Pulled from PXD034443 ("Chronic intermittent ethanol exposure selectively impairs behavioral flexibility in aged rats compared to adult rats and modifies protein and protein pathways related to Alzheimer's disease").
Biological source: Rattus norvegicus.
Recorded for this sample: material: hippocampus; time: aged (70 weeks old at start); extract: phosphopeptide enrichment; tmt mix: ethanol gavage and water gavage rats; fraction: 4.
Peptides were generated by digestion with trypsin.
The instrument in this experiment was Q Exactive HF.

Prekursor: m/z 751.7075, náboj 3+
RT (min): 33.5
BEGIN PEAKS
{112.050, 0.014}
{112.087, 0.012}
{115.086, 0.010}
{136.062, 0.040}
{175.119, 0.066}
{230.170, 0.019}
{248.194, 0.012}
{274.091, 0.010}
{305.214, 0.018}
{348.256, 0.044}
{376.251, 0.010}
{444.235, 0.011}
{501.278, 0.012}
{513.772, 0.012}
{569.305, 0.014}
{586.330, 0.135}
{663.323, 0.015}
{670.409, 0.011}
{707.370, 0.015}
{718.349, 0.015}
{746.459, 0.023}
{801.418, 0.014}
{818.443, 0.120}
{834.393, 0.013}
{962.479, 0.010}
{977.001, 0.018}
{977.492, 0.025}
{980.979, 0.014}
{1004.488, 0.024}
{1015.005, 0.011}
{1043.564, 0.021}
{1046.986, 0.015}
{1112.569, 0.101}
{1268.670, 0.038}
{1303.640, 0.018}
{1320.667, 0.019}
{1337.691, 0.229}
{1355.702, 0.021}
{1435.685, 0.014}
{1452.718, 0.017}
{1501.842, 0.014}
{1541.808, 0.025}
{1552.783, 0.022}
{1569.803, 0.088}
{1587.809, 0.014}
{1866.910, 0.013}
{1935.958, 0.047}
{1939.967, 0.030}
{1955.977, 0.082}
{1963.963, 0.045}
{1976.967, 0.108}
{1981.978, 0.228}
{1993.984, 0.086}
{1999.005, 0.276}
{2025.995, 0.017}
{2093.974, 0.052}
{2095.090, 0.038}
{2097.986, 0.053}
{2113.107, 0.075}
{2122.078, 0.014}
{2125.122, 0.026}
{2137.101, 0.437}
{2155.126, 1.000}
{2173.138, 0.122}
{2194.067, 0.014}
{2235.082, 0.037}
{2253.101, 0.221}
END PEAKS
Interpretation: [TMTpro]-AGGGRDS[Phospho]RPASAAEPGGSLR
Estimated probability: 0.90
Not ruled out: none found
Mods: a TMTpro tag on the N-terminus and phosphorylation on S7
Elemental formula: C82[13C]7H151N30[15N]2O34P
Calculated monoisotopic mass: 2252.0984 Da
Error: +1.0 ppm
Explained intensity: 26%
Backbone bonds with an ion: 6 of 19
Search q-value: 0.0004
Measured neutral mass: 2252.101 Da
Fragment matches: 175.12 y1, 586.33 y6, 1112.57 y12, 1268.67 y13, 376.25 b1, 818.44 b6, 834.39 b14(2+), 569.31 y6-17, 1337.69 y14-98, 1452.72 y15-98, 801.42 b6-17, 444.24 b7-98(2+), 1043.56 b8-98, 1569.80 b14-98, 348.26 a1, 2253.10 prec, 112.09 immonium R-17, 305.21 whole tag